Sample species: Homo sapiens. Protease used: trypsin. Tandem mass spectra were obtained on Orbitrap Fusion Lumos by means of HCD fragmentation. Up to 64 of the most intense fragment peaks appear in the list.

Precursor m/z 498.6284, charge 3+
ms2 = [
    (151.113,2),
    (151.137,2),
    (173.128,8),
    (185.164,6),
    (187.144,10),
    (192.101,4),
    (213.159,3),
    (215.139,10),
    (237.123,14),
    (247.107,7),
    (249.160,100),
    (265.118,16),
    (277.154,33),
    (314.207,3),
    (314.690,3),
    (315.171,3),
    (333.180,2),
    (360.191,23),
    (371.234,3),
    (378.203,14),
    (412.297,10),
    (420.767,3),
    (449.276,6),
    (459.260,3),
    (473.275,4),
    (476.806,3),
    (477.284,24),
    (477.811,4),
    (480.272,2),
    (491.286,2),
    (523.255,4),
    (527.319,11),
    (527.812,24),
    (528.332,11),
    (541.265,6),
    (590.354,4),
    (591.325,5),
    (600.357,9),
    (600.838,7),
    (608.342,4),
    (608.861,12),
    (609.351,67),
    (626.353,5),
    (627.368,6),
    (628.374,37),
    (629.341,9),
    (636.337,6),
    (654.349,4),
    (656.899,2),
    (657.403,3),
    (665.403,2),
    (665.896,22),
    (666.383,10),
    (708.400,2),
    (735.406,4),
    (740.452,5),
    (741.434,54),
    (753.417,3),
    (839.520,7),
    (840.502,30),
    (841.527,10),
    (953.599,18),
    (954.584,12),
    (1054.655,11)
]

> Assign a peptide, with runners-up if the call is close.
YLYTLVITDK[Label:2H(4)]EK[Label:2H(4)], 99%

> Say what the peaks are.
151.137 y1
249.160 a2
277.154 b2
314.207 internal TLV
314.690 y5(2+)
360.191 internal LYT-H2O
371.234 y6(2+)
378.203 internal LYT
412.297 y3
420.767 y7(2+)
491.286 internal LYTL
523.255 b4-H2O
541.265 b4
600.357 y10-H2O(2+)
626.353 a5
628.374 y5
636.337 b5-H2O
654.349 b5
656.899 y11-H2O(2+)
657.403 y11-H2O(2+) isotope
735.406 b6-H2O
753.417 b6
1054.655 y9

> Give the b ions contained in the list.
b2, b4, b5 and b6.